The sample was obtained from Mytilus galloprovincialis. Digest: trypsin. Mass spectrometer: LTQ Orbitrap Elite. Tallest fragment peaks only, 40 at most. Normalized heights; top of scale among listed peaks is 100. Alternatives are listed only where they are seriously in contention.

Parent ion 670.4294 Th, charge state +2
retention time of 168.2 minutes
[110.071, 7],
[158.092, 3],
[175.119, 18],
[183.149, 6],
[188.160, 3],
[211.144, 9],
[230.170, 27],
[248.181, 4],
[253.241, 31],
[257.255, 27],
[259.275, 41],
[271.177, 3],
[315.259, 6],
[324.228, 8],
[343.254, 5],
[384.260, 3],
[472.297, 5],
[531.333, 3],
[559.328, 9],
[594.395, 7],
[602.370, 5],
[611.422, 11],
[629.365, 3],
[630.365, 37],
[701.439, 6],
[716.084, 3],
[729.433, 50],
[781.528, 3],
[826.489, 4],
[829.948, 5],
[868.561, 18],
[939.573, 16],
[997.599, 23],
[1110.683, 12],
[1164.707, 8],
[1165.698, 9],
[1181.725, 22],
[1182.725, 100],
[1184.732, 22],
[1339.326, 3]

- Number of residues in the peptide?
  A total of 10 residues.

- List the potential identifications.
  (tmt)-LESAVPLLLR
Conf.: near certain, 99%

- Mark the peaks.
  b5 = 729.433, b4 = 630.365, whole tag = 230.170, y9 = 997.599, y1 = 175.119, y8 = 868.561, b7 = 939.573, y5 = 611.422, b3 = 559.328, PLL internal = 324.228, y5-NH3 = 594.395, a1 = 315.259, a5 = 701.439, b1 = 343.254, a4 = 602.370, b2 = 472.297, b6 = 826.489, y2-NH3 = 271.177, y7 = 781.528, y3-NH3 = 384.260, y1-NH3 = 158.092, a3 = 531.333

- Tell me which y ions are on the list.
  y1, y5, y7, y8 and y9.